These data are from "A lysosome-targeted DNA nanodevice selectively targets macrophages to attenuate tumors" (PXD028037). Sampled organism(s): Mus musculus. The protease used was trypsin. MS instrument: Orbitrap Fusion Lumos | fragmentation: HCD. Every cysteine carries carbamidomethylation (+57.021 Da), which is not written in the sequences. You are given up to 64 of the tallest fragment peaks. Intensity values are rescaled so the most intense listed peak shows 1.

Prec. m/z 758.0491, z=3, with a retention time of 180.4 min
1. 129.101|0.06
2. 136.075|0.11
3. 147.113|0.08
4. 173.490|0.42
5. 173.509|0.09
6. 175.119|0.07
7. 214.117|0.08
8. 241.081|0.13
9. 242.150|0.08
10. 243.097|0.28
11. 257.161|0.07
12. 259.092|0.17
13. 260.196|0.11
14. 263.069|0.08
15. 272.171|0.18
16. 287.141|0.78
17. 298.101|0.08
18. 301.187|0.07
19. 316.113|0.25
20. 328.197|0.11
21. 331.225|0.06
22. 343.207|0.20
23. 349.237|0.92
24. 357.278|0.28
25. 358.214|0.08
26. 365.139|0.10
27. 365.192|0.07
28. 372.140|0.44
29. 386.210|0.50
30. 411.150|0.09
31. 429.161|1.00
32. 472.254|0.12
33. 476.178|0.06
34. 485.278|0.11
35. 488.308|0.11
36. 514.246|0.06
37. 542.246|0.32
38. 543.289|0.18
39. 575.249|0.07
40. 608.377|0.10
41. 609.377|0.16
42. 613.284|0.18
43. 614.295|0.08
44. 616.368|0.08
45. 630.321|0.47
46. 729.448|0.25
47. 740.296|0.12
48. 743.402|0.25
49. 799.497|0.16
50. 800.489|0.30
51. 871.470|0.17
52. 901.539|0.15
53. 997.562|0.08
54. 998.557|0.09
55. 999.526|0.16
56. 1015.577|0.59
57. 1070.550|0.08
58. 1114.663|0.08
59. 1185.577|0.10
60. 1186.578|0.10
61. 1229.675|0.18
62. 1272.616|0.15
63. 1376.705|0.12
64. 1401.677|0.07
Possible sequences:
#1 [Carbamyl]-MLVVGSELQSDAQQLSAEAPR (prob. 60%)
Fragment matches:
1. 129.101|0.06 "?"
2. 136.075|0.11 "?"
3. 147.113|0.08 "?"
4. 173.490|0.42 "?"
5. 173.509|0.09 "?"
6. 175.119|0.07 "y1"
7. 214.117|0.08 "?"
8. 241.081|0.13 "?"
9. 242.150|0.08 "?"
10. 243.097|0.28 "?"
11. 257.161|0.07 "?"
12. 259.092|0.17 "?"
13. 260.196|0.11 "?"
14. 263.069|0.08 "?"
15. 272.171|0.18 "y2"
16. 287.141|0.78 "?"
17. 298.101|0.08 "?"
18. 301.187|0.07 "?"
19. 316.113|0.25 "?"
20. 328.197|0.11 "?"
21. 331.225|0.06 "?"
22. 343.207|0.20 "y3"
23. 349.237|0.92 "?"
24. 357.278|0.28 "?"
25. 358.214|0.08 "?"
26. 365.139|0.10 "?"
27. 365.192|0.07 "?"
28. 372.140|0.44 "?"
29. 386.210|0.50 "?"
30. 411.150|0.09 "?"
31. 429.161|1.00 "?"
32. 472.254|0.12 "y4"
33. 476.178|0.06 "?"
34. 485.278|0.11 "?"
35. 488.308|0.11 "?"
36. 514.246|0.06 "?"
37. 542.246|0.32 "?"
38. 543.289|0.18 "b5"
39. 575.249|0.07 "?"
40. 608.377|0.10 "?"
41. 609.377|0.16 "?"
42. 613.284|0.18 "y6-NH3"
43. 614.295|0.08 "?"
44. 616.368|0.08 "?"
45. 630.321|0.47 "b6"
46. 729.448|0.25 "?"
47. 740.296|0.12 "?"
48. 743.402|0.25 "y7"
49. 799.497|0.16 "?"
50. 800.489|0.30 "?"
51. 871.470|0.17 "y8"
52. 901.539|0.15 "?"
53. 997.562|0.08 "?"
54. 998.557|0.09 "?"
55. 999.526|0.16 "y9"
56. 1015.577|0.59 "?"
57. 1070.550|0.08 "y10"
58. 1114.663|0.08 "?"
59. 1185.577|0.10 "y11"
60. 1186.578|0.10 "y11 13C"
61. 1229.675|0.18 "?"
62. 1272.616|0.15 "y12"
63. 1376.705|0.12 "?"
64. 1401.677|0.07 "b13"